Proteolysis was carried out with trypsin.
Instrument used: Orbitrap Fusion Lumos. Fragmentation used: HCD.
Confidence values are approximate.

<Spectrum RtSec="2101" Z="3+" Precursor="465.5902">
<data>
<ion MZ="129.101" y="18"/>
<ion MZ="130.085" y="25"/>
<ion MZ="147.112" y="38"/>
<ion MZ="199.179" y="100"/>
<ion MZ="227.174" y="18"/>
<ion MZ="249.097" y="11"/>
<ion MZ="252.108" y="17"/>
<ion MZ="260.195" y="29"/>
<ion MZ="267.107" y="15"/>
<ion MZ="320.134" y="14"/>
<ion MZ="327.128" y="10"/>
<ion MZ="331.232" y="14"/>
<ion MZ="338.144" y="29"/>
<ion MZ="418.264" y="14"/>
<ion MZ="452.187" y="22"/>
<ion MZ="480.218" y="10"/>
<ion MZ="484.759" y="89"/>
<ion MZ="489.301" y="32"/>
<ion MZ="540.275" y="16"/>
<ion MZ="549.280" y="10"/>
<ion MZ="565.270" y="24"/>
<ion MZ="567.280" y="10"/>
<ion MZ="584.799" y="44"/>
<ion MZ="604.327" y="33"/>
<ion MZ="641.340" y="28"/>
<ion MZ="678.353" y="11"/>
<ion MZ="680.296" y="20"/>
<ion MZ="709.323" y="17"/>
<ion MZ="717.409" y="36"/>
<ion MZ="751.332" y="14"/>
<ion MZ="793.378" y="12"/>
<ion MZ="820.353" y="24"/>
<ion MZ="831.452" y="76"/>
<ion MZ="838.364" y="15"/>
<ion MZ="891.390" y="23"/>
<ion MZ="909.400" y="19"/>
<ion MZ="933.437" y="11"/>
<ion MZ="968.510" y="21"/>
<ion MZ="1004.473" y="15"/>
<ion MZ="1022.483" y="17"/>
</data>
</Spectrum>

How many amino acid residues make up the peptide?
13 residues long.

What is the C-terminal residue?
K, lysine.

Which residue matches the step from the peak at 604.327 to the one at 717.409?
They sit 113.082 apart, and that matches leucine or isoleucine (L/I) (residue mass 113.084).

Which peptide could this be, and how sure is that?
LLAEHNLDASAIK (99%)

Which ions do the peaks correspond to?
129.101 -> y1-H2O, 130.085 -> y1-NH3, 147.112 -> y1, 199.179 -> a2, 227.174 -> b2, 249.097 -> int. EH-H2O, 252.108 -> int. HN, 260.195 -> y2, 267.107 -> int. EH, 320.134 -> int. AEH-H2O, 331.232 -> y3, 338.144 -> int. AEH, 418.264 -> y4, 452.187 -> int. AEHN, 480.218 -> int. HNLD, 484.759 -> y9^2+, 489.301 -> y5, 540.275 -> y10-H2O^2+, 549.280 -> y10^2+, 584.799 -> y11^2+, 604.327 -> y6, 641.340 -> y12^2+, 678.353 -> b6, 717.409 -> y7, 831.452 -> y8, 968.510 -> y9

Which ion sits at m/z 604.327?
At m/z 604.327: y6, corresponding to the last 6 residues (DASAIK), charge 1+.

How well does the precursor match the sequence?
Theory gives m/z 465.5928; the error is then -5.6 ppm.

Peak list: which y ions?
y1, y2, y3, y4, y5, y6, y7, y8, y9, y10, y11 and y12.

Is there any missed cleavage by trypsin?
No, none.